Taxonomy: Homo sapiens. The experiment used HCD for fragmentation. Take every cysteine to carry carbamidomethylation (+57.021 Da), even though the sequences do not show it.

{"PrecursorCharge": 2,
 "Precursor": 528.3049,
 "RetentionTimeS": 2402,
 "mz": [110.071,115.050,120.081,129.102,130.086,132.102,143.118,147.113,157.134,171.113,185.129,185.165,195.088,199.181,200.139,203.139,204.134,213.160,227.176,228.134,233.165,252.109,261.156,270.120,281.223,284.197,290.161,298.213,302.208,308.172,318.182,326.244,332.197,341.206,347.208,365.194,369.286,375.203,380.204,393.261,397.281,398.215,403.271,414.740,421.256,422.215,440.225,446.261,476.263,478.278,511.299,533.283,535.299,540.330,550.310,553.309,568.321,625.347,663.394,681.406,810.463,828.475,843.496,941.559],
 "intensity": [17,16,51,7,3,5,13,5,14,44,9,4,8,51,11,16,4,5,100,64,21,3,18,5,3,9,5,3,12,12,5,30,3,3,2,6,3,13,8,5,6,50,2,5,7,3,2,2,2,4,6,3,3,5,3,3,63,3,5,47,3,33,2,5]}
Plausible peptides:
* [Carbamyl]-ALFLGIHGGK, probability 0.99
Modifications: carbamylation on the N-terminus; Molecular formula: C49H78N14O12; Calculated mass: 1054.5924 Da; Backbone bonds with an ion: 9 of 9; Source protein: Interleukin-1 receptor antagonist protein (IL1RN, P18510); Position in protein: 80-89; Residues whose order the peaks leave open: none
Assigned peaks: 228.134 is b2, 568.321 is y6, 120.081 is immonium F, 398.215 is y4, 681.406 is y7, 171.113 is int. LG, 828.475 is y8, 261.156 is y3, 110.071 is immonium H, 115.050 is b1, 143.118 is int. LG-CO, 375.203 is b3, 308.172 is int. GIH, 200.139 is a2, 284.197 is int. LGI, 195.088 is int. HG, 380.204 is y4-H2O, 421.256 is int. LGIH, 129.102 is y1-H2O, 511.299 is y5, 365.194 is int. GIHG, 318.182 is int. FLG, 414.740 is y8²⁺, 941.559 is y9, 147.113 is y1, 204.134 is y2, 341.206 is y7²⁺, 130.086 is y1-NH3, 252.109 is int. HGG, 347.208 is a3